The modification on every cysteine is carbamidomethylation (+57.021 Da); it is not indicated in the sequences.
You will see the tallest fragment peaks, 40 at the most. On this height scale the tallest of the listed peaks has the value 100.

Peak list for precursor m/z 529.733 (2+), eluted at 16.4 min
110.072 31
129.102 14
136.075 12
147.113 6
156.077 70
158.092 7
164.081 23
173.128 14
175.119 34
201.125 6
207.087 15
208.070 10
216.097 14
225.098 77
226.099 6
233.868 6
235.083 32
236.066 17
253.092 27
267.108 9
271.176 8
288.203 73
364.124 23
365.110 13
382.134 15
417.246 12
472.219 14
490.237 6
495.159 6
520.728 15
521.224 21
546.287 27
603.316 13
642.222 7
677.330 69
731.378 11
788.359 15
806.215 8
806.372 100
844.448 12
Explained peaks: 175.119 [y1 +R], 288.203 [y2 +I], 417.246 [y3 +E], 546.287 [y4 +E], 677.330 [y5 +M], 806.372 [y6 +E], 472.219 [y7^2 +H], 253.092 [b2 +N(deam)H], 382.134 [b3 +E], 642.222 [b5 +ME], 158.092 [y1-NH3], 271.176 [y2-NH3], 788.359 [y6-H2O], 235.083 [b2-H2O], 236.066 [b2-NH3], 364.124 [b3-H2O], 365.110 [b3-NH3], 495.159 [b4-H2O], 225.098 [a2], 520.728 [p-H2O^2], 521.224 [p-NH3^2], 267.108 [internal HE], 110.072 [imm(H)]
Best hit: N(deam)HEMEEIR, near certain
Modified residues: deamidation on N1
Elemental formula: C42H67N13O17S
Matched intensity: 72%
Cleavages seen: 7 of 7
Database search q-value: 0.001
Protein: Structural maintenance of chromosomes protein 1A (SMC1A, Q14683)
Location: 888-895
Taxon: Homo sapiens
Residues whose order the peaks leave open: none

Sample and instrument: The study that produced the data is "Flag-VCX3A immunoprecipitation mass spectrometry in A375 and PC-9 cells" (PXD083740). Origin (species): Homo sapiens. Experimental condition: material: nuclear extract; genotype: doxycycline-inducible 3xFlag-VCX3A; extract: anti-Flag immunoprecipitate. The protein sample was treated with trypsin for digestion. The spectra come from Q Exactive HF, and fragmentation was by HCD.